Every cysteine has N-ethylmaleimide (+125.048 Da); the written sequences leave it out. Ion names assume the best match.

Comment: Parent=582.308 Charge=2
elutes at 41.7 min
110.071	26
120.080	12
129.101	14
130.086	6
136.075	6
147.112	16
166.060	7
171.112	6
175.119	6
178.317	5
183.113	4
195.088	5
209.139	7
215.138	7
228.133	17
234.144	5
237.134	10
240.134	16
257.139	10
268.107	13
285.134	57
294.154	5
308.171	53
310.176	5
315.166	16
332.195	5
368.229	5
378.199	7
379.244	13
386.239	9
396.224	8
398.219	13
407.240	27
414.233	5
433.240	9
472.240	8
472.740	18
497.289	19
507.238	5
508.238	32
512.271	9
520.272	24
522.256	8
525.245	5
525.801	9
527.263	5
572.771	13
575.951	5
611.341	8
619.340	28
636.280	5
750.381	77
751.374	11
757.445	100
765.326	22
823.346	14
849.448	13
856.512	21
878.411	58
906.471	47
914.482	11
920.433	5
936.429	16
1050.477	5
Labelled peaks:
- y1 +K, 147.11
- y3 +QG, 332.20
- y4 +T, 433.24
- y5 +S, 520.27
- y6 +V, 619.34
- y6^2, 310.18
- y7 +M, 750.38
- y8 +V, 849.45
- y9 +G, 906.47
- b4, 315.17
- b5 +V, 414.23
- y1-18, 129.10
- y1-17, 130.09
- b3-18, 240.13
- b5-18, 396.22
- b6-18, 527.26
- a5, 386.24
Leading candidate: GSLGVMVSTQGK
Match confidence: near certain
Alternative assignments: nothing close
Mods: none; Chemical formula: C48H86N14O17S; Matched intensity: 29%; Backbone bonds with an ion: 8 of 11; Measured neutral mass: 1162.601 Da

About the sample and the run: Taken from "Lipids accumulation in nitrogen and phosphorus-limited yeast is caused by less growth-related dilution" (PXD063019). Species listed for the study: Yarrowia lipolytica and Rhodotorula toruloides. Recorded for this sample: strain: IFO0880; material: cells; method: label-free data-dependent acquisition, Orbitrap Fusion Lumos. Protease used: trypsin. Method used for fragmentation: HCD.